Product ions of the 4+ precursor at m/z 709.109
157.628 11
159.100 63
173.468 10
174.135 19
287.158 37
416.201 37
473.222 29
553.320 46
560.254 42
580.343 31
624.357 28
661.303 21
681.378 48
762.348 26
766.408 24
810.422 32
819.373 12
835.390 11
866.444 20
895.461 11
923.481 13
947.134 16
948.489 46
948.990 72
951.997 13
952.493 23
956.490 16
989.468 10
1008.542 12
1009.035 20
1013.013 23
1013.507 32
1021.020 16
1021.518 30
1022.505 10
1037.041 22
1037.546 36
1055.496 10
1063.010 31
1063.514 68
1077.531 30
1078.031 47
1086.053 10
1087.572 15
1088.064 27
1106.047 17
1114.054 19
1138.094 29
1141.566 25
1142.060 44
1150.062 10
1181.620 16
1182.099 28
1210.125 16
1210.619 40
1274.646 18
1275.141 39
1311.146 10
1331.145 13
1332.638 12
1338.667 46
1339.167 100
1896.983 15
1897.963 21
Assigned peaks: 835.390 [y(8)+], 159.100 [z(1)+], 287.158 [z(2)+], 416.201 [z(3)+], 473.222 [z(4)+], 560.254 [z(5)+], 661.303 [z(6)+], 762.348 [z(7)+], 819.373 [z(8)+], 989.468 [z(10)+], 948.489 [z(19)++], 1013.013 [z(20)++], 1077.531 [z(21)++], 1106.047 [z(22)++], 1141.566 [z(23)++], 1331.145 [z(27)++], 174.135 [c(1)+], 553.320 [c(5)+], 624.357 [c(6)+], 681.378 [c(7)+], 810.422 [c(8)+], 923.481 [c(18)++], 951.997 [c(19)++], 1008.542 [c(20)++], 1037.041 [c(21)++], 1087.572 [c(22)++], 1138.094 [c(23)++], 1181.620 [c(24)++], 1210.125 [c(25)++], 1274.646 [c(26)++], 1338.667 [c(27)++], 1896.983 [z(19)+H+], 948.990 [z(19)++ isotope], 952.493 [c(19)++ isotope], 1009.035 [c(20)++ isotope], 1013.507 [z(20)++ isotope], 1037.546 [c(21)++ isotope], 1078.031 [z(21)++ isotope], 1142.060 [z(23)++ isotope], 1210.619 [c(25)++ isotope], 1275.141 [c(26)++ isotope], 1339.167 [c(27)++ isotope]
Peptide matches:
1) RGPPQAGEEGPRDATLVPGLGTTSGEQR, near certain
Bond coverage: 16 of 27
Order taken from the database: G2-Q5, G10-P18

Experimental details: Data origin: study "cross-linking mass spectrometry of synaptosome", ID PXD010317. The sample under study is from Mus musculus. Conditions of this sample: run type: fraction series; strain: C57BL/6; material: hippocampus; extract: synaptosome fraction; treatment: DSSO cross-linking; fraction: SCX fraction 18. Peptides were produced with trypsin as the protease. Instrument used: LTQ Orbitrap Elite. Fragmentation used: ETD.